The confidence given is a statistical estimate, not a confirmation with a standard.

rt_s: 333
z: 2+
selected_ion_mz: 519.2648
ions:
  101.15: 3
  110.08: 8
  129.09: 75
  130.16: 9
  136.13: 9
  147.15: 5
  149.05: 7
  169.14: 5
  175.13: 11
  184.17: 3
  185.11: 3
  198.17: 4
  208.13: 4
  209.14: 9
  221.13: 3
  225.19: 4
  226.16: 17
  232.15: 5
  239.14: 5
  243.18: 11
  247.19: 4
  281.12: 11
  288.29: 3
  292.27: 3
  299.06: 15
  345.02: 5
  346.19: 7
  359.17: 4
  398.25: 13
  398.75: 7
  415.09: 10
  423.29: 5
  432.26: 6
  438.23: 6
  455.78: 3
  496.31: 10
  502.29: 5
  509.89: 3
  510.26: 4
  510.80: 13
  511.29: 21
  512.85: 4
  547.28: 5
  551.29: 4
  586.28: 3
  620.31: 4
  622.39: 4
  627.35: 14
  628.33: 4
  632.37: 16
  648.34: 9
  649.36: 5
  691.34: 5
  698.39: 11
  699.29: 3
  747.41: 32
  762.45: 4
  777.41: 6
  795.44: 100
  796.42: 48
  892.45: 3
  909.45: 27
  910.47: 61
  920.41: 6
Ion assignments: 175.13 = y1, 496.31 = y4, 627.35 = y5, 698.39 = y6, 795.44 = y7, 398.25 = y7 2+, 909.45 = y8, 243.18 = b2, 762.45 = b7, 777.41 = y7-H2O, 892.45 = y8-NH3, 225.19 = b2-H2O, 226.16 = b2-NH3, 101.15 = a1, 510.26 = precursor-H2O 2+, 136.13 = Y immonium, 628.33 = y5 iso1, 699.29 = y6 iso1, 796.42 = y7 iso1
Assignment: KNPAMGYTR [99%]
Theoretical neutral mass: 1036.5124 Da
Precursor error: +2.5 ppm
Cleavages seen: 7 of 8
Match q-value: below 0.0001
From protein: Uncharacterized protein (Nmar_0469, A9A179)
Location: 27-35
Residues whose order the peaks leave open: G6-Y7

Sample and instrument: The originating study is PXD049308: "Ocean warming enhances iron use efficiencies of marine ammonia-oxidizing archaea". The analysed material came from Nitrosopumilus maritimus SCM1. Sample details: strain: SCM1; material: whole cells; medium: trace metal clean medium with 1 mM ammonia. enzyme=trypsin. What were the spectra measured on? Orbitrap Fusion. Fragment masses are of low resolution, good to about 0.5 m/z.